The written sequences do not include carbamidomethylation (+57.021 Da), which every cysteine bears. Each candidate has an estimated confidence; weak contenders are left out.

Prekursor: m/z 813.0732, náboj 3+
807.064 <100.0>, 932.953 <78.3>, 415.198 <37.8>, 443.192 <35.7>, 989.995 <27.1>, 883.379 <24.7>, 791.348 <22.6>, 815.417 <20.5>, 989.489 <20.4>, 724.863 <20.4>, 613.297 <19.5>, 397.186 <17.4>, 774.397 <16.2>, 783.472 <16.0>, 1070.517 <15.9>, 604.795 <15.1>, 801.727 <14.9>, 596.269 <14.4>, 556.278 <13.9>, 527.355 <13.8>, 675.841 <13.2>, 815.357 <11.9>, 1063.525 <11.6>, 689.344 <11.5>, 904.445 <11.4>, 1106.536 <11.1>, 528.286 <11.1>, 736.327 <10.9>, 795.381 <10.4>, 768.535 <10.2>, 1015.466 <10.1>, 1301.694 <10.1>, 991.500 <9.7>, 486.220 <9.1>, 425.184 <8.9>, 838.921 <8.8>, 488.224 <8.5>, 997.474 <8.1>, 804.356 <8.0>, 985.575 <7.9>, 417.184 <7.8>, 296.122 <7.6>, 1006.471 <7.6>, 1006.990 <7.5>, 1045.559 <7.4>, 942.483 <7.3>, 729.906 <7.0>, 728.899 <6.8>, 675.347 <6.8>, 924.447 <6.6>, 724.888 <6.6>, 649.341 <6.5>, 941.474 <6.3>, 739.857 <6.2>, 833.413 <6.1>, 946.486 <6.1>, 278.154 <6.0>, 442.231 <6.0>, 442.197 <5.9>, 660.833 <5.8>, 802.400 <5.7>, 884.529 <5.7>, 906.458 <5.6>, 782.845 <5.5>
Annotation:
278.154	y2
941.474	y8
1070.517	y9
660.833	y11^2
689.344	y12^2
724.863	y13^2
774.397	y14^2
838.921	y15^2
904.445	y16^2
932.953	y17^2
1106.536	y20^2
989.489	b9
924.447	y8-NH3
296.122	b3-NH3
443.192	b4-NH3
556.278	b5-NH3
613.297	b6-NH3
675.347	b13-H2O^2
739.857	b14-H2O^2
1015.466	b19-NH3^2
807.064	p-H2O^3
942.483	y8 M+1
Candidate peptides:
1. QPSFLGMEVAGIHETTFNSIMK (very strong)
Modified residues: none; Formula: C108H169N27O33S2; Monoisotopic mass: 2436.1818 Da; Explained intensity: 47%; Bond coverage: 11 of 21; Precursor neutral mass: 2436.198 Da; Cleavage: one end was not made by the enzyme; Residues whose order the peaks leave open: Q1-P2, S3-L5, I12-H13, T15-I20, M21-K22

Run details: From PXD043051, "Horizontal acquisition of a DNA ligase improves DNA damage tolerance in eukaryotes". Source organism: Adineta vaga. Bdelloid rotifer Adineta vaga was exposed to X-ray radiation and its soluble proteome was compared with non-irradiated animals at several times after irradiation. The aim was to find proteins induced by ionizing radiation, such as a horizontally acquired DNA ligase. The sample: material: whole animal soluble protein extract. Cleavage enzyme: trypsin. The spectra were recorded on timsTOF Pro.